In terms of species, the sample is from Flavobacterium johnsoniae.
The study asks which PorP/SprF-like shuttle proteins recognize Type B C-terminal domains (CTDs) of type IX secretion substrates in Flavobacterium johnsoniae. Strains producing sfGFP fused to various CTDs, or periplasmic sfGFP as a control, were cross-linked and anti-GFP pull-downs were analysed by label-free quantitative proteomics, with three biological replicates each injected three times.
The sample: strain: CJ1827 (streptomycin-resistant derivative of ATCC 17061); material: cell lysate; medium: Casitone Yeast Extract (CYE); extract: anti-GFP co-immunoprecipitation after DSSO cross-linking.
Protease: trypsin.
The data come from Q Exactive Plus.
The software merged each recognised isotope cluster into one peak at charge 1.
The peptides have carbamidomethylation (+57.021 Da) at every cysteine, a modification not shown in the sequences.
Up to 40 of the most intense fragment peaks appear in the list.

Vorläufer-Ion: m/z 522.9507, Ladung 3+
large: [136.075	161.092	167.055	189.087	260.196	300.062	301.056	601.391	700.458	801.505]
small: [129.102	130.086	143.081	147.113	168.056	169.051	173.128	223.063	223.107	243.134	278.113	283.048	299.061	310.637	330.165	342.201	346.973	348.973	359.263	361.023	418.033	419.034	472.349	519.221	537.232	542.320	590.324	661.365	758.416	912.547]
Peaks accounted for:
y1-H2O	129.102
y1-NH3	130.086
imm. Y	136.075
y1	147.113
a2	161.092
b2	189.087
EI internal	243.134
y2	260.196
YN internal	278.113
TVE internal	330.165
VEI internal	342.201
y3	359.263
y4	472.349
b5-H2O	519.221
b5	537.232
y10-H2O++	542.320
y5	601.391
y6	700.458
y7	801.505
y8-NH3	912.547
Possible sequences:
1. TSYNATQTVEIVLK	0.99
Molecular formula: C69H115N17O24 | Calculated mass: 1565.8301 Da | Error: +0.1 ppm | Explained intensity: 49% | Bonds covered: 9 of 13 | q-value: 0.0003 | Precursor neutral mass: 1565.830 Da